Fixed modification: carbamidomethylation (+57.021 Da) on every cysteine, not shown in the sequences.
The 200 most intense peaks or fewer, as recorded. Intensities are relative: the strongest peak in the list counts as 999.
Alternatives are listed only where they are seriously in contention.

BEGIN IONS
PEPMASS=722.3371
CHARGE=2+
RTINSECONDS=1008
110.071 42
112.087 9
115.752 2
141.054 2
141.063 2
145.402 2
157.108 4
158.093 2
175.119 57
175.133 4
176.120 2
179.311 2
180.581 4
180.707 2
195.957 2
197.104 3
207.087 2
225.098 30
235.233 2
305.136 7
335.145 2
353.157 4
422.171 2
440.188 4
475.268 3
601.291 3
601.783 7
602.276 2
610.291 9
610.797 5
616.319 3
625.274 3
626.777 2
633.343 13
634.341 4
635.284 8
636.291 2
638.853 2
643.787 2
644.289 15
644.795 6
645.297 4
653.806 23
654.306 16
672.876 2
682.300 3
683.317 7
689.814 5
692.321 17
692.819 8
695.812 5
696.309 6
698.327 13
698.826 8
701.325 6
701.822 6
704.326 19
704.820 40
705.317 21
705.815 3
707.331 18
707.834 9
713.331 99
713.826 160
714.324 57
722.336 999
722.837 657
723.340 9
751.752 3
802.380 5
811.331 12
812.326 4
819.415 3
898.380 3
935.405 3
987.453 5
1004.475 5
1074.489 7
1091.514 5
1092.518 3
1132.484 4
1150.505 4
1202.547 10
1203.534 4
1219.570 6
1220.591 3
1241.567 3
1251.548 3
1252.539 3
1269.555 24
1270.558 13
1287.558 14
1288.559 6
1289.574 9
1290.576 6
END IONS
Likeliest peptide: HSQSGQGESAGSRR (confidence 0.99)
PTMs: none
Mass error: -1.0 ppm
Bonds covered: 10 of 13
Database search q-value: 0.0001
Organism: Homo sapiens
Precursor neutral mass: 1442.660 Da
Peak annotations: Imm-H (110.071); Imm-R-NH3 (112.087); y1-H2O (157.108); y1-NH3 (158.093); y1 (175.119); y1 iso1 (176.120); a2 (197.104); b2-H2O (207.087); b2 (225.098); b3-H2O (335.145); b3 (353.157); b4-H2O (422.171); b4 (440.188); y4 (475.268); y12-H2O^2 (601.291); y12-NH3^2 (601.783); y12^2 (610.291); y12^2 iso1 (610.797); y6-NH3 (616.319); b6 (625.274); b13-NH3^2 (626.777); y6 (633.343); y6 iso1 (634.341); b13^2 (635.284); y13^2 (653.806); y13^2 iso1 (654.306); b7 (682.300); prec-H2O^2 (713.331); prec-NH3^2 (713.826); prec-NH3^2 iso1 (714.324); prec^2 (722.336); prec^2 iso1 (722.837); prec^2 iso2 (723.340); y8-NH3 (802.380); b8 (811.331); y8 (819.415); b9 (898.380); y10-NH3 (987.453); y10 (1004.475); y11-NH3 (1074.489); y11 (1091.514); y11 iso1 (1092.518); y12-NH3 (1202.547); y12 (1219.570); a13 (1241.567); b13-H2O (1251.548); b13-NH3 (1252.539); b13 (1269.555); b13 iso1 (1270.558); y13-NH3 (1289.574); y13-NH3 iso1 (1290.576)

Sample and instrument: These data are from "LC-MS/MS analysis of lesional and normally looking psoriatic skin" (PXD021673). The sample was obtained from Homo sapiens. Conditions of this sample: material: healthy skin; clinical group: healthy volunteer. The proteins underwent trypsin digestion. Which instrument and fragmentation? Q Exactive and HCD.